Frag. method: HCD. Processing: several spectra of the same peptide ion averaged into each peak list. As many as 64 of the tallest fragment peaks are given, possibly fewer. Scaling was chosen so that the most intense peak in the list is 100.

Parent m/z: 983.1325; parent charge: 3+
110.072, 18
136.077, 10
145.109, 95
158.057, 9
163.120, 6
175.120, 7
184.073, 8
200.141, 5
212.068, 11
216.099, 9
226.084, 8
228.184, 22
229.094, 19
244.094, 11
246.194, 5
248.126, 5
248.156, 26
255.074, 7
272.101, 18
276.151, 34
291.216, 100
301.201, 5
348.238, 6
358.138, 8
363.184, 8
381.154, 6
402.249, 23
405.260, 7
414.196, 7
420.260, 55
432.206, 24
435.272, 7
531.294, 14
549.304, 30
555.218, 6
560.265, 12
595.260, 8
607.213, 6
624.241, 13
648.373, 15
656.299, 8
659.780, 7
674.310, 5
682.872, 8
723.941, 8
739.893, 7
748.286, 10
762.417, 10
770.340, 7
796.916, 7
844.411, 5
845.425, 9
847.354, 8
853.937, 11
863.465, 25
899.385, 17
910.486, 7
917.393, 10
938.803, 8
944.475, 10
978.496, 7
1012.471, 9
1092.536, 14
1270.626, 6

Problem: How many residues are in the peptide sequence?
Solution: Peptide length = 21 residues.

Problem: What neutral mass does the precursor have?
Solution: Multiplying (m/z − 1.00728) by 3 gives a neutral mass of 2946.376 Da.

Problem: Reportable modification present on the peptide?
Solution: Yes, namely an iTRAQ 4-plex tag on the N-terminus, phosphorylation on S3, an iTRAQ 4-plex tag on K13 and an iTRAQ 4-plex tag on K21.

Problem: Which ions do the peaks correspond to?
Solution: 291.216 = y1 | 420.260 = y2 | 549.304 = y3 | 648.373 = y4 | 762.417 = y5 | 863.465 = y6 | 978.496 = y7 | 1092.536 = y8 | 682.872 = y9++ | 739.893 = y10++ | 796.916 = y11++ | 853.937 = y12++ | 910.486 = y13++ | 276.151 = b1 | 363.184 = b2 | 402.249 = y2-H2O | 531.294 = y3-H2O | 432.206 = b3-H3PO4 | 560.265 = b4-H3PO4 | 674.310 = b5-H3PO4 | 917.393 = b7-H3PO4 | 248.156 = a1 | 216.099 = TN internal | 226.084 = NE-H2O internal | 229.094 = NN internal | 244.094 = NE internal | 358.138 = NNE internal | 145.109 = whole tag

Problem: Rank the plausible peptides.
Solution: (itraq4)-MSS(ph)QNNEIINNNK(itraq4)NDTNVEEK(itraq4)
Posterior probability: 95%
Other candidates: none found

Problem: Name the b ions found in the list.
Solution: b1 and b2.